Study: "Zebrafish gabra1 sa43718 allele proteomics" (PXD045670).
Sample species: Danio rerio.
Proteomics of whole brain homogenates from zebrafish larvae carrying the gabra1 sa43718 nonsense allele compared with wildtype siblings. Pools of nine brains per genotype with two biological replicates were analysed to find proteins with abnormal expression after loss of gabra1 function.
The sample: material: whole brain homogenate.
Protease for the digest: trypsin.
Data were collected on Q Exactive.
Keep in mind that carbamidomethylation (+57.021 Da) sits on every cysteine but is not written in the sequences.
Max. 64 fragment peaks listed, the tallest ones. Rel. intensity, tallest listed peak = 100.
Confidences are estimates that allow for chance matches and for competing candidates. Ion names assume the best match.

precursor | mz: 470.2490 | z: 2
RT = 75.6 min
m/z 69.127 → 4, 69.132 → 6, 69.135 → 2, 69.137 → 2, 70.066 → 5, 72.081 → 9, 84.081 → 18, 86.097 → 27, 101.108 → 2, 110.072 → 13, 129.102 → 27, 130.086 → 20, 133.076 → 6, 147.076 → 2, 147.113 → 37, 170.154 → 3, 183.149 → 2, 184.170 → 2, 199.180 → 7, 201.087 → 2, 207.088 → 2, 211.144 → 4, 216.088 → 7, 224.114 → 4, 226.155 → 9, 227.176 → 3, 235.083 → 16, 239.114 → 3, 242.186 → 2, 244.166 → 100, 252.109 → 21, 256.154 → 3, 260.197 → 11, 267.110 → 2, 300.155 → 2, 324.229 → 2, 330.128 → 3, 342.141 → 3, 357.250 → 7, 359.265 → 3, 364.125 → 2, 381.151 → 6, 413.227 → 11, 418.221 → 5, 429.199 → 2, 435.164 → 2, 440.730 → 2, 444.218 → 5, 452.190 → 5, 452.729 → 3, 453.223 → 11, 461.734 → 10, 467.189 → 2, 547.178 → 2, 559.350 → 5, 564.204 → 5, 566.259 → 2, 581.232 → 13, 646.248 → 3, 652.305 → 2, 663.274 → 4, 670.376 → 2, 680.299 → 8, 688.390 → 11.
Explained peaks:
  147.11 y1 +K
  260.20 y2 +L
  359.27 y3 +V
  559.35 y5 +AE
  688.39 y6 +E
  413.23 y7++ +H
  252.11 b2 +NH
  381.15 b3 +E
  452.19 b4 +A
  581.23 b5 +E
  680.30 b6 +V
  129.10 y1-H2O
  130.09 y1-NH3
  242.19 y2-H2O
  670.38 y6-H2O
  235.08 b2-NH3
  364.13 b3-NH3
  435.16 b4-NH3
  564.20 b5-NH3
  663.27 b6-NH3
  224.11 a2
  652.31 a6
  461.73 prec-NH3++
  201.09 internal EA
  239.11 internal HE-CO
  267.11 internal HE
  300.16 internal AEV
  330.13 internal EAE
  429.20 internal EAEV
  467.19 internal HEAE
  72.08 imm. V
  84.08 imm. K-NH3
  86.10 imm. L/I
  101.11 imm. K
  110.07 imm. H
Match: NHEAEVLK
Chance of being right: 99%
Modified residues: none; Elemental formula: C40H66N12O14; Monoisotopic mass: 938.4821 Da; Share of listed intensity explained: 59%; Cleavages seen: 7 of 7